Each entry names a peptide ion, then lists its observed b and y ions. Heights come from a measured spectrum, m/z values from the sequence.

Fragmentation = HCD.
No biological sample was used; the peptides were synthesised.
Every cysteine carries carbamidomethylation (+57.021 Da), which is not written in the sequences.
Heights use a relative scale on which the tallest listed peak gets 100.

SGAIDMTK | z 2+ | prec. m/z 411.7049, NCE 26
145.06 76 b2
147.11 13 y1
216.10 39 b3
248.16 24 y2
304.16 8 y5(2+)
329.18 3 b4
339.68 5 y6(2+)
368.19 2 y7(2+)
379.20 26 y3
444.21 2 b5
494.23 88 y4
607.31 100 y5
678.35 83 y6
735.37 67 y7

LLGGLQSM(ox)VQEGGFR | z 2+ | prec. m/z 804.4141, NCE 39
175.12 93 y1
227.18 41 b2
284.20 10 b3
322.19 13 y2
341.22 45 b4
379.21 12 y3
436.23 100 y4
565.27 48 y5
693.33 66 y6
792.40 62 y7
939.44 15 y8
1026.47 41 y9
1154.53 13 y10
1381.65 9 y13

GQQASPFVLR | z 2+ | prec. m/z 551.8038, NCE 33
175.12 15 y1
186.09 60 b2
288.20 18 y2
314.15 24 b3
316.20 22 y5(2+)
359.72 5 y6(2+)
385.18 9 b4
387.27 11 y3
459.26 1 y8(2+)
472.22 3 b5
631.39 100 y5
718.42 87 y6
789.46 97 y7
815.40 1 b8
917.52 88 y8
928.49 1 b9

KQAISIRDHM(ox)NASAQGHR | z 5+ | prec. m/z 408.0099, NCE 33
110.07 56 immonium H
156.59 15 y2(2+)
175.12 91 y1
185.10 11 y3(2+)
249.13 8 y4(2+)
257.16 3 b2
284.65 10 y5(2+)
312.18 28 y2
328.17 13 y6(2+)
350.53 5 b9(3+)
363.69 8 y7(2+)
369.20 100 y3
399.55 4 b10(3+)
437.56 19 b11(3+)
456.77 8 b8(2+)
490.25 5 b13(3+)
497.26 37 y4
525.30 14 b9(2+)
568.30 28 y5
598.81 5 b10(2+)
655.33 22 y6
726.36 7 y7
840.41 4 y8

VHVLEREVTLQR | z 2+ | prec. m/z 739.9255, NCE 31
175.12 67 y1
237.13 100 b2
303.18 7 y2
336.20 49 b3
416.26 4 y3
449.29 7 b4
451.26 19 y7(2+)
481.77 3 b8(2+)
517.31 6 y4
532.30 4 b9(2+)
572.33 7 y9(2+)
578.33 11 b5
616.38 16 y5
621.86 9 y10(2+)
652.87 5 b11(2+)
690.39 9 y11(2+)
734.43 5 b6
745.42 19 y6
863.47 9 b7
901.52 10 y7
962.54 10 b8
1063.59 6 b9
1176.67 10 b10
1304.73 28 b11

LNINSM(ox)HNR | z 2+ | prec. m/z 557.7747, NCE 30
175.12 9 y1
228.13 100 b2
289.16 13 y2
341.22 13 b3
387.67 11 y6(2+)
426.22 14 y3
444.21 41 y7(2+)
455.26 3 b4
501.23 40 y8(2+)
573.26 7 y4
660.29 30 y5
774.33 62 y6
887.42 37 y7
1001.46 4 y8